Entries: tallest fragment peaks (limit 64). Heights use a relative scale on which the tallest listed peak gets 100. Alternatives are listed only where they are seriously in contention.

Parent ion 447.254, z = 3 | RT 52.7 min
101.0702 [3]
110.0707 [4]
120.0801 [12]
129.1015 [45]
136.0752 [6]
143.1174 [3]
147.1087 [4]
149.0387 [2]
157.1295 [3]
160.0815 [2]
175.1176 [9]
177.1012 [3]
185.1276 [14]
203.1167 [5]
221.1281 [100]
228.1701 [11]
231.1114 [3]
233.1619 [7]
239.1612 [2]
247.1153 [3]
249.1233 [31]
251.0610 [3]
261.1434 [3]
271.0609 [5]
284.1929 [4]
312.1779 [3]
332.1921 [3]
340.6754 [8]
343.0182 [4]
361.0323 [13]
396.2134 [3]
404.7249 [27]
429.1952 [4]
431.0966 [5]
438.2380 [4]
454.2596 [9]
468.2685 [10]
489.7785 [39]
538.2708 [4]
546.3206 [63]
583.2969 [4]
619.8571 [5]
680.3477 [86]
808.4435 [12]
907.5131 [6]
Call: TFIAVKPDGVHR
Certainty: 0.99
Also possible: none found
Mods: none
Molecular formula: C61H98N18O16
Monoisotopic mass: 1338.7408 Da
Matched intensity: 77%
Ions assigned: 110.0707 immonium H | 120.0801 immonium F | 175.1176 y1 | 185.1276 int IA | 221.1281 a2 | 228.1701 int VK | 231.1114 b2-H2O | 249.1233 b2 | 312.1779 y2 | 340.6754 y6++ | 396.2134 y7-NH3++ | 404.7249 y7++ | 454.2596 y8++ | 468.2685 y4 | 489.7785 y9++ | 546.3206 y10++ | 583.2969 y5 | 619.8571 y11++ | 680.3477 y6 | 808.4435 y7 | 907.5131 y8

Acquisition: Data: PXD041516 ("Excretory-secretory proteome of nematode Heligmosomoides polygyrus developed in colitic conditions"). The biological source of the sample is Heligmosomoides polygyrus bakeri. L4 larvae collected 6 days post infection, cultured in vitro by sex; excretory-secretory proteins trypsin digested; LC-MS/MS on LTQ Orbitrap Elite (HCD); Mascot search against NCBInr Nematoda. Conditions of this sample: material: excretory-secretory products; time: L4 stage (6 days post infection). Enzyme used for proteolysis: trypsin. MS used: LTQ Orbitrap Elite.